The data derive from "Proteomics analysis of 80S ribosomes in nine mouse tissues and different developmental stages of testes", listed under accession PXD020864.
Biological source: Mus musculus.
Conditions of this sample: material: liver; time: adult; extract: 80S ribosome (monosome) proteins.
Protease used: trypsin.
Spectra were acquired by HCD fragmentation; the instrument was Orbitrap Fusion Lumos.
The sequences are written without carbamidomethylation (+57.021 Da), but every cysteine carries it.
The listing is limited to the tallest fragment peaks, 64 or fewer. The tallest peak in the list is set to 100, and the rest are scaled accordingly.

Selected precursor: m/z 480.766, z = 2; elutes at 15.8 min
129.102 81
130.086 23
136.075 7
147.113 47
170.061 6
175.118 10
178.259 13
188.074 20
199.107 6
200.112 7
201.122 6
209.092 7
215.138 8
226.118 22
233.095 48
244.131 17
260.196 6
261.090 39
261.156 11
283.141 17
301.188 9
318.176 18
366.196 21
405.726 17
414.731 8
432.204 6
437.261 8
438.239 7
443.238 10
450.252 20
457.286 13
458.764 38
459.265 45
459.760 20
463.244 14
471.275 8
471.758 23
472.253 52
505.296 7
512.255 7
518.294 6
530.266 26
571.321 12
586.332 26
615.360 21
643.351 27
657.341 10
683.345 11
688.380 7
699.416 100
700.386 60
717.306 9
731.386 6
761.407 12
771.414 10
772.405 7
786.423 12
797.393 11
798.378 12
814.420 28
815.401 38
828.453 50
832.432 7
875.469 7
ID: [Carbamyl]-RGSVSLGNK
How sure: moderate, 75%
Next best: something unlisted (very weak, 25%)
Measured neutral mass: 959.517 Da
What each peak is:
129.102 81 y1-H2O
130.086 23 y1-NH3
136.075 7 ?
147.113 47 y1
170.061 6 ?
175.118 10 ?
178.259 13 ?
188.074 20 ?
199.107 6 ?
200.112 7 b1
201.122 6 ?
209.092 7 ?
215.138 8 ?
226.118 22 ?
233.095 48 ?
244.131 17 y2-NH3
260.196 6 ?
261.090 39 ?
261.156 11 y2
283.141 17 ?
301.188 9 ?
318.176 18 y3
366.196 21 ?
405.726 17 ?
414.731 8 ?
432.204 6 ?
437.261 8 ?
438.239 7 ?
443.238 10 b4
450.252 20 ?
457.286 13 ?
458.764 38 ?
459.265 45 ?
459.760 20 ?
463.244 14 ?
471.275 8 ?
471.758 23 precursor-H2O++
472.253 52 precursor-NH3++
505.296 7 ?
512.255 7 b5-H2O
518.294 6 y5
530.266 26 b5
571.321 12 ?
586.332 26 ?
615.360 21 a6
643.351 27 b6
657.341 10 ?
683.345 11 b7-NH3
688.380 7 ?
699.416 100 ?
700.386 60 b7
717.306 9 ?
731.386 6 ?
761.407 12 y8
771.414 10 ?
772.405 7 ?
786.423 12 a8
797.393 11 b8-NH3
798.378 12 ?
814.420 28 b8
815.401 38 ?
828.453 50 ?
832.432 7 ?
875.469 7 ?